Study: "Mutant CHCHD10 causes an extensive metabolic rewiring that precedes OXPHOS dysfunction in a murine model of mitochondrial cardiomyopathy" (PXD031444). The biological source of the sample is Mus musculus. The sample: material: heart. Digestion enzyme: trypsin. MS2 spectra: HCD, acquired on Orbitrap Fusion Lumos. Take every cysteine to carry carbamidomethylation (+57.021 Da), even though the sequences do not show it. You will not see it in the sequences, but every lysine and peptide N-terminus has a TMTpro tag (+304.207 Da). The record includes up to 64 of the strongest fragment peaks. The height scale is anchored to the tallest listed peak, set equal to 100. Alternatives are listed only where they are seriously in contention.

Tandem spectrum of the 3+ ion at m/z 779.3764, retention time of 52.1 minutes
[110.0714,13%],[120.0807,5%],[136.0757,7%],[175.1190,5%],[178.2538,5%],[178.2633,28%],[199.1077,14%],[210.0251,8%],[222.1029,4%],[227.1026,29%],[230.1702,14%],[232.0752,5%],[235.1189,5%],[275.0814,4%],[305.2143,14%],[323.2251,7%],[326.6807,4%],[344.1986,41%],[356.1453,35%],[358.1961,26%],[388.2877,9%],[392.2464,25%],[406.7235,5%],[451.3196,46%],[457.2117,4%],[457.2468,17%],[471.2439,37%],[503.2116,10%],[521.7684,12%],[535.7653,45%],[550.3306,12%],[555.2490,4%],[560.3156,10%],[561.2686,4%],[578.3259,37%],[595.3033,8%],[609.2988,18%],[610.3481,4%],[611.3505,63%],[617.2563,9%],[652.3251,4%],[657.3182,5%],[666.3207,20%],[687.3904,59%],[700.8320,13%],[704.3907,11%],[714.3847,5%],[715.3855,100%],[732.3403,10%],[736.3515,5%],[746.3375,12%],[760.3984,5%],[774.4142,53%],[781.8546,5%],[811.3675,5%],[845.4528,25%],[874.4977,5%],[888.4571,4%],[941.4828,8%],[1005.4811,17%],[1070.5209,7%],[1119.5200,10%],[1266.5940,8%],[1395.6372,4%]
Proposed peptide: SWHPEEFNCAYCK
Estimated confidence: confident
Lower-ranked matches: none in contention
Mods: only the fixed ones; Molecular formula: C92[13C]14H152N22[15N]4O29S2; Intensity explained: 77%; Bond coverage: 12 of 12; Protein match: LIM domain-binding protein 3 (Ldb3, Q9JKS4); Residues: 565-577; Organism: Mus musculus; Neutral mass: 2335.107 Da
Labelled peaks: 110.0714 is imm. H, 120.0807 is imm. F, 136.0757 is imm. Y, 199.1077 is internal PE-CO, 227.1026 is internal PE, 232.0752 is internal CA, 235.1189 is internal HP, 275.0814 is internal NC, 305.2143 is tag ion, 356.1453 is internal PEE, 358.1961 is b3^2+, 392.2464 is b1, 406.7235 is b4^2+, 451.3196 is y1, 471.2439 is b5^2+, 503.2116 is internal PEEF, 535.7653 is b6^2+, 550.3306 is a2, 560.3156 is b2-H2O, 578.3259 is b2, 609.2988 is b7^2+, 611.3505 is y2, 617.2563 is internal PEEFN, 657.3182 is b8-H2O^2+, 666.3207 is b8^2+, 687.3904 is a3, 715.3855 is b3, 746.3375 is b9^2+, 774.4142 is y3, 781.8546 is b10^2+, 811.3675 is y10^2+, 845.4528 is y4, 941.4828 is b5, 1005.4811 is y5, 1070.5209 is b6, 1119.5200 is y6, 1266.5940 is y7, 1395.6372 is y8